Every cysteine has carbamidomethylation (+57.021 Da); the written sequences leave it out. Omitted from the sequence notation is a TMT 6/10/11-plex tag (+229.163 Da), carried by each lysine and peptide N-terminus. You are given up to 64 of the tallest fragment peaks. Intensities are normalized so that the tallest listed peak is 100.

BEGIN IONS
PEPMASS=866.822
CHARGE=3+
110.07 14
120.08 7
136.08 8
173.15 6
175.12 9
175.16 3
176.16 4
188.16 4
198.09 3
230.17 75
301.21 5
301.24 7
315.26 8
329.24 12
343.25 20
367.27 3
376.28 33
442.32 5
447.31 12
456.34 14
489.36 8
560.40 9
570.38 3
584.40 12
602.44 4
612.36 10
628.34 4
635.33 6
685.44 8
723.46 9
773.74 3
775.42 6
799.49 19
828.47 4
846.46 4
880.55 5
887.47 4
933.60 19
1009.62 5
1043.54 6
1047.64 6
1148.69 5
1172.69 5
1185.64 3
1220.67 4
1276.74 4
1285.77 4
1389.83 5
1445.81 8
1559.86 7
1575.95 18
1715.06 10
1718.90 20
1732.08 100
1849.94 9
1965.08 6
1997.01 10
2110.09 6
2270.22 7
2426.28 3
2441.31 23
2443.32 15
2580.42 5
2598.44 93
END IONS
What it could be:
1. VLQEEMKEGTDMFIIK (99%)
Calculated monoisotopic mass: 2597.4417 Da
Matched intensity: 41%
Cleavages seen: 10 of 15
From protein: Elongation factor-like GTPase 1 (EFL1, Q7Z2Z2)
Residues: 1010-1025
Measured neutral mass: 2597.444 Da
Fragment ions:
- precursor, 2598.44
- intact tag, 230.17
- y(1), 376.28
- b(11), 1718.90
- b(1), 329.24
- b(13), 1997.01
- b(12), 1849.94
- b(8), 1445.81
- y(2), 489.36
- a(1), 301.24
- y(15), 2270.22
- Imm-F, 120.08
- b(14), 2110.09
- y(5), 880.55
- b(2), 442.32
- y(3), 602.44
- b(5), 828.47
- b(3), 570.38

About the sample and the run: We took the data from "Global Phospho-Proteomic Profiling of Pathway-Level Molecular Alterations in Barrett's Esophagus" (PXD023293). This sample is of Homo sapiens origin. Protease for the digest: trypsin. For these measurements the instrument was Q Exactive HF-X. The peak lists were processed by MaxQuant, which moves fragments of known charge to their 1+ m/z.